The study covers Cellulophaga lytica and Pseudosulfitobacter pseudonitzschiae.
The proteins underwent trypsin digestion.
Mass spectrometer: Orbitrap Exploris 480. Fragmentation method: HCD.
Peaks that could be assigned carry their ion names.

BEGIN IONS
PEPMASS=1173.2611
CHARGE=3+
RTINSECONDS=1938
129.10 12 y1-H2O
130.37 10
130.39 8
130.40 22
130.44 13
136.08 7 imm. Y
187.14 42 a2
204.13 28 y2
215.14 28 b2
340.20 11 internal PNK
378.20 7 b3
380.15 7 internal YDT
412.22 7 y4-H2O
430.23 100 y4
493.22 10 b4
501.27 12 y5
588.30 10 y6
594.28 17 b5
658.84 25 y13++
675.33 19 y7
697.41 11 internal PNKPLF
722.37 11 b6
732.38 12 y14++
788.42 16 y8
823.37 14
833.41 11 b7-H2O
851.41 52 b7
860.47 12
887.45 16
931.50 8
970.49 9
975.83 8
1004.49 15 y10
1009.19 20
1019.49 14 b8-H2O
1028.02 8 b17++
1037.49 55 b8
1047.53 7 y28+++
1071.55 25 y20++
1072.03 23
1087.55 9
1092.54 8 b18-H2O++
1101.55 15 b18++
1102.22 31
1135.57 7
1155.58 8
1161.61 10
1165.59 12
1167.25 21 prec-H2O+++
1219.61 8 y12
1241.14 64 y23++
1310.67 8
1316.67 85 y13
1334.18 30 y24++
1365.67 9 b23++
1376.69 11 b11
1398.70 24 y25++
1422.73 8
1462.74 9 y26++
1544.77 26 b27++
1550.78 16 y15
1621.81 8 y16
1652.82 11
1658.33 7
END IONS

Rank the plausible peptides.
TIYDTKEWPNKPLFYASFPSKTDISSAPEGK
Match confidence: very strong